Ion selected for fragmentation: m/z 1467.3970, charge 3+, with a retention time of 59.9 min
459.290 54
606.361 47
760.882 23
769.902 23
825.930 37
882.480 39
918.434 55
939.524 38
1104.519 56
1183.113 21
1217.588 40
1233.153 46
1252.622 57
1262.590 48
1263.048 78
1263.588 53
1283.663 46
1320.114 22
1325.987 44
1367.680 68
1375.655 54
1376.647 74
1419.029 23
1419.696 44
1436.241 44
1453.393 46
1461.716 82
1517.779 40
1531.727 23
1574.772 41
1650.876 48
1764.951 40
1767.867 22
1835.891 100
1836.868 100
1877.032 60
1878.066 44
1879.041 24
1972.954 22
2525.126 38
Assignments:
459.290 → y4
606.361 → y5
1252.622 → y10
1367.680 → y11
1835.891 → y15
918.434 → y15(2+)
1262.590 → y22(2+)
1375.655 → y24(2+)
1650.876 → b15
825.930 → b15(2+)
882.480 → b16(2+)
1877.032 → b17
1183.113 → b22(2+)
1574.772 → b29(2+)
760.882 → b14-NH3(2+)
1461.716 → parent-NH3(3+)
Match: (pyro)-QQGKRGWGQLTSNLLLIGMEGNVTPAHYDEQQNFFAQIK
Conf.: 0.60

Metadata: The sample derives from Homo sapiens. The digesting enzyme was trypsin. Fragmentation method: HCD.